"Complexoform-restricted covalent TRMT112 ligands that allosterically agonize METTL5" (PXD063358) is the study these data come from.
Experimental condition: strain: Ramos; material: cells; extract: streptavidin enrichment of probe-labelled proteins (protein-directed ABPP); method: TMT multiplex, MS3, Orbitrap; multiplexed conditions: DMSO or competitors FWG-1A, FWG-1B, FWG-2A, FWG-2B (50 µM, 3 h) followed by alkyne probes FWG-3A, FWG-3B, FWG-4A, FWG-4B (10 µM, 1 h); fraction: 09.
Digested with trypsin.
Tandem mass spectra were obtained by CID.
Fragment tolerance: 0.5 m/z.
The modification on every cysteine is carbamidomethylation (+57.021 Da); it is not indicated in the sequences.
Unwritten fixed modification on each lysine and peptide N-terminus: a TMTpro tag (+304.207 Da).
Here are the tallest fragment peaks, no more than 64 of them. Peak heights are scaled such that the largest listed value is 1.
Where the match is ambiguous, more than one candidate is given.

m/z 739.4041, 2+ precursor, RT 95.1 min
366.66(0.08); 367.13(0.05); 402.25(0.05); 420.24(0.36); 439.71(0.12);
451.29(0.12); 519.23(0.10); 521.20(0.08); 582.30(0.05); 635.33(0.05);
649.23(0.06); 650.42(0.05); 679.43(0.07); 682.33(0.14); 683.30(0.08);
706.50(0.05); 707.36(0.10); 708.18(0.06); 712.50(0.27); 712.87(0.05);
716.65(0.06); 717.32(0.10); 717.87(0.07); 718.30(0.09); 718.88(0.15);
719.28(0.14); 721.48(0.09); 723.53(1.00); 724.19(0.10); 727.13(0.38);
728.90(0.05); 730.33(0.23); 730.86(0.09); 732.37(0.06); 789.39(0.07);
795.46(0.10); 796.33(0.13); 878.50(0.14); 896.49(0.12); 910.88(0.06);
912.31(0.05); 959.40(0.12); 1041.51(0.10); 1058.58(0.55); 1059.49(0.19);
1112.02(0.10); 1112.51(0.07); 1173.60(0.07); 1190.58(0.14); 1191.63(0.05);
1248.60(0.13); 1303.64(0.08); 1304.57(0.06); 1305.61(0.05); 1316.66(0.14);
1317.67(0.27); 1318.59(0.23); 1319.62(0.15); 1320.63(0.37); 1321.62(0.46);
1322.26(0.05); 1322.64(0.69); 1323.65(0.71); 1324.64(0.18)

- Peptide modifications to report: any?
  None to report.

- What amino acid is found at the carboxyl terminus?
  R (arginine).

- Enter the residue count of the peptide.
  Length: 9 residues.

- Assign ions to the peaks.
  y3-NH3+ 402.25
b1+ 420.24
b2+ 519.23
y4+ 582.30
b3+ 682.33
y5+ 683.30
precursor-H2O++ 730.33
b4+ 795.46
y6+ 796.33
b5-H2O+ 878.50
b5+ 896.49
y7+ 959.40
b6-H2O+ or y8-NH3+ 1041.51
y8+ 1058.58
b7-NH3+ 1173.60
b7+ 1190.58
b7+ isotope 1191.63
b8+ 1303.64
b8+ isotope 1304.57

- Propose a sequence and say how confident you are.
  DVYLTYMLR (prob. 99%)

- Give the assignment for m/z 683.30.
  What appears at m/z 683.30 is y5+, namely the last 5 residues (TYMLR), charge 1+.